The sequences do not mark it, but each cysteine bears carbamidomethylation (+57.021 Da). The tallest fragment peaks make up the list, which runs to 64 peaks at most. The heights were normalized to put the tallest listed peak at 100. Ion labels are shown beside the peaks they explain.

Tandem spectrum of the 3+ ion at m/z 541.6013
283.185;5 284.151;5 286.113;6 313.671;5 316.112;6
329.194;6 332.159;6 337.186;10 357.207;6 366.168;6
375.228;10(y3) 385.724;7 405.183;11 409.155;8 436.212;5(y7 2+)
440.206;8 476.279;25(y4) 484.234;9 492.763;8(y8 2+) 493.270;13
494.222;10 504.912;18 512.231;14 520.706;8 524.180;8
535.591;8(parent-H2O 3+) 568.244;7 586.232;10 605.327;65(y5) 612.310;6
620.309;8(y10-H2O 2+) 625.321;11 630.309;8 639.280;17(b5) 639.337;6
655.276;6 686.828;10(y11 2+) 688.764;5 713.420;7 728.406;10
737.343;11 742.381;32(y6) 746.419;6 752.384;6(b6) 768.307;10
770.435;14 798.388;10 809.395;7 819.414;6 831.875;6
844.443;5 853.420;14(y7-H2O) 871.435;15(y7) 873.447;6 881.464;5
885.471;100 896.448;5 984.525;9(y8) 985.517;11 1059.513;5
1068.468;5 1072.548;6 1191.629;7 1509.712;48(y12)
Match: LHDWSIEHETSLR
Assignment confidence: 99%
Competing matches: none
Molecular formula: C71H107N21O23
Calculated monoisotopic mass: 1621.7849 Da
Intensity explained: 37%
Backbone bonds with an ion: 8 of 12
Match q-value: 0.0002
From protein: Ankyrin repeat and EF-hand domain-containing protein 1 (Ankef1, Q9D2J7)
Location: 329-341

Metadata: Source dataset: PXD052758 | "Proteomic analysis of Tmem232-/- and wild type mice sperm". The material is from Mus musculus. The sample: material: sperm from caudal epididymis; time: 8 weeks old; multiplexed genotypes: Tmem232 knockout and wild type. Proteolysis was carried out with trypsin. What were the spectra measured on? timsTOF Pro. Fragment peaks have been charge-reduced to 1+ wherever their charge could be determined.